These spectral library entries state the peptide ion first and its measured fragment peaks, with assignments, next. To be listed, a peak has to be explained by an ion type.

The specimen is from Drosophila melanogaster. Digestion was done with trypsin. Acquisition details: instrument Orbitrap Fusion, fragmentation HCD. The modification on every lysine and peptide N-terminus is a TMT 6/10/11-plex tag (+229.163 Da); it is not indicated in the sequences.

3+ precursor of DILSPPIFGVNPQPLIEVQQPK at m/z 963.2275
120.081	7	immonium F
183.149	13	PI-CO internal
198.123	5	PQ-CO internal
211.144	20	PI internal
226.118	27	PQ internal
230.170	17	whole tag
243.133	3	IE internal
308.196	7	PPI internal
324.227	8	PLI internal
340.160	5	NPQ internal
345.196	17	b1
376.274	14	y1
418.207	3	FGVN internal
430.285	10	a2
436.254	6	PQPL internal
453.269	16	PLIE internal
455.264	5	PPIF internal
458.280	19	b2
473.327	100	y2
512.285	6	PPIFG internal
543.368	4	a3
552.337	7	PLIEV internal
571.364	32	b3
583.357	4	y8-H2O++
583.376	5	y3-H2O
584.358	15	y3-NH3
601.385	12	y3
611.352	6	PPIFGV internal
630.400	7	a4
640.385	38	b4-H2O
658.395	78	b4
680.400	3	PLIEVQ internal
711.434	3	y4-H2O
712.416	9	y4-NH3
729.444	18	y4
737.437	6	b5-H2O
755.448	6	b5
828.512	14	y5
937.590	7	a7
957.554	19	y6
965.584	23	b7
1070.637	7	y7
1112.652	7	b8
1169.673	11	b9
1268.741	6	b10
1280.773	21	y9
1382.784	7	b11
1383.786	7	b11 M+1
1505.884	3	y11
Estimated confidence: firm

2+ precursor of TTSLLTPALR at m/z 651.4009
158.092	12	y1-NH3
169.097	18	PA internal
175.119	77	y1
230.170	100	whole tag
271.176	20	y2-NH3
282.180	10	PAL internal
288.202	7	y2
303.222	15	a1
331.217	27	b1
432.264	12	b2
439.265	38	y4-NH3
456.292	25	y4
519.296	32	b3
557.339	9	y5
604.385	15	a4
632.380	63	b4
642.396	19	prec-H2O++
670.423	13	y6
717.468	6	a5
745.464	61	b5
783.507	10	y7
828.501	17	b6-H2O
846.511	63	b6
870.539	21	y8
971.586	37	y9
1014.600	17	b8
Estimated confidence: firm

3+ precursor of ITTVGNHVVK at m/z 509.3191
209.139	6	HV-CO internal
224.114	3	NH-CO internal
230.170	23	whole tag
237.134	4	HV internal
252.109	2	NH internal
309.130	2	GNH internal
315.259	5	a1
343.254	9	b1
356.239	5	y4++
376.275	38	y1
444.302	7	b2
467.769	3	b7-H2O++
468.260	10	b7-NH3++
475.343	100	y2
476.773	15	b7++
503.645	4	prec-NH3+++
517.354	2	a3
517.794	1	b8-NH3++
526.308	2	b8++
527.339	5	b3-H2O
545.349	19	b3
574.412	40	y3
616.423	4	a4
626.407	3	b4-H2O
644.418	13	b4
701.440	25	b5
711.472	3	y4
787.488	15	a6
797.472	1	b6-H2O
815.483	59	b6
882.536	2	y6
935.515	4	b7-NH3
952.542	2	b7
Estimated confidence: firm

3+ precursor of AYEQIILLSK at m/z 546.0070
136.075	1	immonium Y
199.180	10	II-CO internal
227.174	3	II internal
230.170	24	whole tag
240.097	1	EQ-H2O internal
258.108	1	EQ internal
273.211	1	a1
301.206	9	b1
376.274	41	y1
436.273	2	a2
463.306	75	y2
464.269	14	b2
558.380	3	y3-H2O
565.317	3	a3
576.390	48	y3
593.311	28	b3
671.462	1	y4-H2O
689.474	38	y4
693.375	10	a4
721.370	100	b4
802.558	7	y5
806.458	8	a5
834.453	57	b5
947.538	15	b6
948.541	15	b6 M+1
1060.620	4	b7
Estimated confidence: firm

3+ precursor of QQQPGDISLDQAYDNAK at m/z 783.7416
136.076	9	immonium Y
155.082	2	PG internal
173.129	8	IS-CO internal
201.123	10	IS internal
229.118	3	DI internal
230.170	24	whole tag
244.093	10	DQ internal
270.108	34	PGD internal
279.097	2	YD internal
315.130	4	DQA internal
316.150	6	DIS internal
330.234	3	a1
357.177	3	LDQ internal
358.229	14	b1
376.276	33	y1
383.192	5	PGDI internal
447.313	22	y2
458.292	3	a2
470.224	5	PGDIS internal
486.287	27	b2
544.329	4	y3-NH3
561.356	37	y3
586.351	16	a3
597.319	3	b3-NH3
614.346	100	b3
659.355	5	y4-NH3
676.383	37	y4
768.420	7	b5
822.418	4	y5-NH3
839.446	39	y5
866.421	5	b6-NH3
883.448	66	b6
893.455	2	y6-NH3
910.484	16	y6
996.531	17	b7
1021.515	5	y7-NH3
1038.542	4	y7
1065.553	13	b8-H2O
1083.563	13	b8
1153.569	6	y8
1196.646	2	b9
1311.674	6	b10
1312.678	7	b10 M+1
Estimated confidence: firm

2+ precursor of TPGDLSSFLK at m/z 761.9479
120.081	10	immonium F
230.169	100	whole tag
270.108	9	PGD internal
303.222	30	a1
331.217	50	b1
376.274	43	y1
383.191	4	PGDL internal
470.223	3	PGDLS internal
489.358	16	y2
596.841	4	y9++
600.317	26	b4
636.426	12	y3
713.396	4	b5
723.458	13	y4
752.941	8	prec-H2O++
800.434	5	b6
810.490	16	y5
887.466	5	b7
923.574	19	y6
1006.538	4	a8
1034.533	6	b8
1095.622	6	y8
1147.618	3	b9
1174.664	3	y9-H2O
1192.673	47	y9
Estimated confidence: firm